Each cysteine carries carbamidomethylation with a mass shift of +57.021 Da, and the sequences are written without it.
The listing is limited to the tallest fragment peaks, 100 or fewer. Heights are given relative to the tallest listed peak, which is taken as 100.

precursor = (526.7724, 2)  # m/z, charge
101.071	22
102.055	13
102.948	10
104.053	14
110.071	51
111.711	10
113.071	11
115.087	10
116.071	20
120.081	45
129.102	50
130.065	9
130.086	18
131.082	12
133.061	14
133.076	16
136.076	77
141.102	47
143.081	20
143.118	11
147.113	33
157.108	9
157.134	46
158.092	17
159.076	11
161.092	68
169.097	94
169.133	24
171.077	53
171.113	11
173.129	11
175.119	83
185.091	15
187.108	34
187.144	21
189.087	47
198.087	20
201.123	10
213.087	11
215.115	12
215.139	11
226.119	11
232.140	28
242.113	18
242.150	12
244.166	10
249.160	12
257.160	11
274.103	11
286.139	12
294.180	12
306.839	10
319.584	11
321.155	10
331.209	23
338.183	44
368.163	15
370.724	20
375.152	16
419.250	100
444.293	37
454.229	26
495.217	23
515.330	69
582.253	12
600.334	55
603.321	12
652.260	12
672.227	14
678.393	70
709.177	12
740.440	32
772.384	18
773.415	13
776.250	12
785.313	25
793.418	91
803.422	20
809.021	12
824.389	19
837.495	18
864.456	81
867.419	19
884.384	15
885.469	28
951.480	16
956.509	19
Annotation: 175.119 (y1 +R) | 232.140 (y2 +G) | 331.209 (y3 +V) | 444.293 (y4 +I) | 515.330 (y5 +A) | 678.393 (y6 +Y) | 793.418 (y7 +D) | 864.456 (y8 +A) | 189.087 (b2 +TS) | 375.152 (b4 +AD) | 157.108 (y1-H2O) | 158.092 (y1-NH3) | 215.115 (y2-NH3) | 171.077 (b2-H2O) | 242.113 (b3-H2O) | 161.092 (a2) | 274.103 (SAD internal) | 136.076 (imm. Y)
Match: TSADYAIVGR, probability 0.99
Modifications: none
Calculated mass: 1051.5298 Da
Mass error: +0.4 ppm
From protein: UPF0182 protein Rv3193c (Rv3193c, P9WFL3)
Species: Mycobacterium tuberculosis

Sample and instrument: Species in the dataset: Homo sapiens and Mycobacterium tuberculosis H37Rv. Sample conditions: material: exhaled breath condensate; extract: total protein, trypsin digest. The proteins were cleaved with trypsin. Instrument = Q Exactive HF-X.